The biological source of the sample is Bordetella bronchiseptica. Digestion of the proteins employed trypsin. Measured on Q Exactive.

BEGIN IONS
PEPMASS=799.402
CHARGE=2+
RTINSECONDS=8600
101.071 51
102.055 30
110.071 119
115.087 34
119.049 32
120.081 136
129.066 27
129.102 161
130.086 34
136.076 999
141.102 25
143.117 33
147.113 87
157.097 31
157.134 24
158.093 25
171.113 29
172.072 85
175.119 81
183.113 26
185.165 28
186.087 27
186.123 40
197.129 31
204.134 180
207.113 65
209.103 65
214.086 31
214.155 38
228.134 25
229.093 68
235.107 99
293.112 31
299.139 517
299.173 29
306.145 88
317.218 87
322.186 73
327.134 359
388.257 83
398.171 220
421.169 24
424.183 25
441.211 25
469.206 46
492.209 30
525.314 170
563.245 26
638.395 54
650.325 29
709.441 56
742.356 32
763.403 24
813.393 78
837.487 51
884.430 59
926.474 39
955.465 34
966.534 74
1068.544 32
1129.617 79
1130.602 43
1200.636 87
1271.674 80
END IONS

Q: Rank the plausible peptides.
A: YYAAYEQAIHAIGK
Estimated confidence: 0.99

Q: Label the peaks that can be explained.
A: 147.113 [y1] | 204.134 [y2] | 317.218 [y3] | 388.257 [y4] | 525.314 [y5] | 638.395 [y6] | 709.441 [y7] | 837.487 [y8] | 966.534 [y9] | 1200.636 [y11] | 1271.674 [y12] | 327.134 [b2] | 398.171 [b3] | 469.206 [b4] | 129.102 [y1-H2O] | 130.086 [y1-NH3] | 186.123 [y2-H2O] | 299.139 [a2] | 441.211 [a4] | 143.117 [int. IG-CO] | 171.113 [int. IG] | 207.113 [int. YA-CO] | 209.103 [int. HA] | 235.107 [int. YA] | 293.112 [int. YE] | 306.145 [int. YAA] | 322.186 [int. AIH] | 421.169 [int. YEQ] | 492.209 [int. AYEQ] | 101.071 [immonium Q] | 102.055 [immonium E] | 110.071 [immonium H] | 136.076 [immonium Y]